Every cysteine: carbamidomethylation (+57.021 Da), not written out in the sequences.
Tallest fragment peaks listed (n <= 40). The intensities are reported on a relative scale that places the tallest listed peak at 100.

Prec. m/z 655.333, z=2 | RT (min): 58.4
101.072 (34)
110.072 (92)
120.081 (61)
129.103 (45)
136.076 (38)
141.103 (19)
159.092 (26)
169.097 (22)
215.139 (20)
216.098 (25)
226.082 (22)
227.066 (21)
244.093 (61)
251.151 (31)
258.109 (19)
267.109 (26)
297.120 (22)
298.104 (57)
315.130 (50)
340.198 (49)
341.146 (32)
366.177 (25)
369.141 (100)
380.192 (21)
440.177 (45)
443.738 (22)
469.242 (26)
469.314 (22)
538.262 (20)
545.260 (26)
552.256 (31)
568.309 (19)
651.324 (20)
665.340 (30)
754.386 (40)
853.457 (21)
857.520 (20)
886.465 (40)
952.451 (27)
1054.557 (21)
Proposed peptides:
1. QDAAAVWVEHIA: secure, 99%
Modifications: none
Chemical formula: C59H88N16O18
Calculated monoisotopic mass: 1308.6463 Da
Matched intensity: 69%
Backbone bonds with an ion: 7 of 11
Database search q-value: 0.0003
Source protein: Uncharacterized protein LOC116293127 (LOC116293127, A0A6P8HN24)
Position in protein: 156-167
Neutral mass: 1308.651 Da
Cleavage: one end was not made by the enzyme
Labelled peaks: a1 101.072; imm H 110.072; imm W 159.092; a2 216.098; b2-H2O 226.082; b2-NH3 227.066; b2 244.093; internal HI 251.151; internal DAA 258.109; internal EH 267.109; b3-H2O 297.120; b3-NH3 298.104; b3 315.130; y3 340.198; internal VEH 366.177; b4-NH3 369.141; internal EHI 380.192; b5-NH3 440.177; y4 469.242; b6-H2O 538.262; b10-H2O++ 545.260; internal WVEH 552.256; y5 568.309; y6 754.386; y7 853.457; b9-H2O 952.451

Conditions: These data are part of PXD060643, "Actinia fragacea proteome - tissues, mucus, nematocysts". Sample source (organism): Actinia fragacea. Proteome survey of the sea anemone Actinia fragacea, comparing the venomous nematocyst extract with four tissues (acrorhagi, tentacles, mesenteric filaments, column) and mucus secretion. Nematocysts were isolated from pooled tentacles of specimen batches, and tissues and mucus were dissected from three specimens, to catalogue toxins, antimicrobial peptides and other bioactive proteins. SDT lysis with sonication (tissues homogenised), FASP with trypsin digestion, C18 desalting; nano-LC-MS/MS on PepMap C18 column, Q Exactive HF, positive mode, data-dependent top-15 acquisition. Conditions of this sample: extract: SDT buffer protein extract, trypsin digest. Digestion of the proteins employed trypsin. Fragmentation: HCD; instrument: Q Exactive HF.